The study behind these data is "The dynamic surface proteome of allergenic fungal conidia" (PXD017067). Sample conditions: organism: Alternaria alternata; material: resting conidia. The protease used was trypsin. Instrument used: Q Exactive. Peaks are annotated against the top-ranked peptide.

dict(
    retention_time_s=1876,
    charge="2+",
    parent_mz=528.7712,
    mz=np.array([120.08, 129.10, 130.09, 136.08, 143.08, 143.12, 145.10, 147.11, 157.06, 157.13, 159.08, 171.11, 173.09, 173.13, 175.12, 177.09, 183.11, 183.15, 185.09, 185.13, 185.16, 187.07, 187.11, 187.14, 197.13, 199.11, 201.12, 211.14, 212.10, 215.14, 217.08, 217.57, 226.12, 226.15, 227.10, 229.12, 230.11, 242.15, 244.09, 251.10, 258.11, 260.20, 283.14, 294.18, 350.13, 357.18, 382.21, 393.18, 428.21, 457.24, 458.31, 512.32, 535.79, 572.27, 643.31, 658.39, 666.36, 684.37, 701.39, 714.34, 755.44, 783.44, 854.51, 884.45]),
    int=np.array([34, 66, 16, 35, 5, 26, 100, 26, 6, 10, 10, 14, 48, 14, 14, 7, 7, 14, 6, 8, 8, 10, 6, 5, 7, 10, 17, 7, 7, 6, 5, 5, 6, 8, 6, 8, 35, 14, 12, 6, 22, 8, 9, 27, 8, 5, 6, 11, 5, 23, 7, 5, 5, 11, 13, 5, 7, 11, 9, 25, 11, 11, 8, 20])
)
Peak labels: 147.11 (y1); 294.18 (y2); 457.24 (y3); 572.27 (y4); 643.31 (y5); 714.34 (y6); 884.45 (y8); 173.09 (b2); 230.11 (b3); 129.10 (y1-H2O); 130.09 (y1-NH3); 212.10 (b3-H2O); 145.10 (a2); 143.08 (internal AA); 143.12 (internal GL-CO); 157.13 (internal LA-CO); 159.08 (internal AD-CO); 171.11 (internal GL); 185.13 (internal LA); 187.07 (internal AD); 242.15 (internal AGL); 258.11 (internal AAD); 350.13 (internal ADY); 120.08 (F immonium); 136.08 (Y immonium)
Peptide call: TAGLAADYFK - almost certain, 99%
Modifications: none
Molecular formula: C49H73N11O15
Calculated monoisotopic mass: 1055.5288 Da
Error: -0.9 ppm
Backbone bonds with an ion: 8 of 9
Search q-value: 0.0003
Measured neutral mass: 1055.528 Da